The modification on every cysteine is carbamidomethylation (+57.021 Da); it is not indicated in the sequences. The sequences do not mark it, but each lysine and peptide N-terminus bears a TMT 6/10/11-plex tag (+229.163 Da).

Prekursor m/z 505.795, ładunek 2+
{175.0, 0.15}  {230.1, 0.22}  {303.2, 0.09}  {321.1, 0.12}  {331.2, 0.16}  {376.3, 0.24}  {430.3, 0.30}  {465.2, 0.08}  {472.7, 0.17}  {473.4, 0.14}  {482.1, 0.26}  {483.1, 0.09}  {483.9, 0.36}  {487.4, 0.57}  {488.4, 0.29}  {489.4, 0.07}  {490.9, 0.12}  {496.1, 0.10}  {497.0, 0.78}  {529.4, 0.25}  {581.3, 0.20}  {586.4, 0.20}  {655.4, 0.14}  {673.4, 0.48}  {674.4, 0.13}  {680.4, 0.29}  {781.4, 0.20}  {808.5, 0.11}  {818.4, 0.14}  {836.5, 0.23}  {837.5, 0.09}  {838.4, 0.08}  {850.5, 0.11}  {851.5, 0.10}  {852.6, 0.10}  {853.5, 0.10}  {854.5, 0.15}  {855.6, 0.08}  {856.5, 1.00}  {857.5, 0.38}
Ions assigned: y(1) 175.0 | y(5) 581.3 | y(6) 680.4 | b(1) 331.2 | b(2) 430.3 | b(3) 529.4 | b(4) 586.4 | b(5) 673.4 | b(6) 836.5 | y(2)-17 321.1 | y(4)-17 465.2 | b(5)-18 655.4 | b(6)-18 818.4 | a(1) 303.2 | a(6) 808.5 | p-18^2 497.0 | b(5)+i 674.4 | b(6)+i 837.5
Top candidate: TVVGSYR, probability 0.99
PTMs: only the fixed ones
Formula: C42[13C]4H76N11[15N]O13
Calculated monoisotopic mass: 1009.5759 Da
Bonds covered: 6 of 6
Source protein: Uncharacterized protein (Synpcc7942_1434, Q31NA5)
Residues: 131-137
Stretches of unproven order: none

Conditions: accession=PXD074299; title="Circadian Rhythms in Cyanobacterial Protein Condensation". Organism of origin: Synechococcus elongatus PCC 7942 = FACHB-805. Protease for the digest: trypsin. Acquisition details: instrument Orbitrap Fusion Lumos, fragmentation CID. Fragment masses are of low resolution, good to about 0.5 m/z.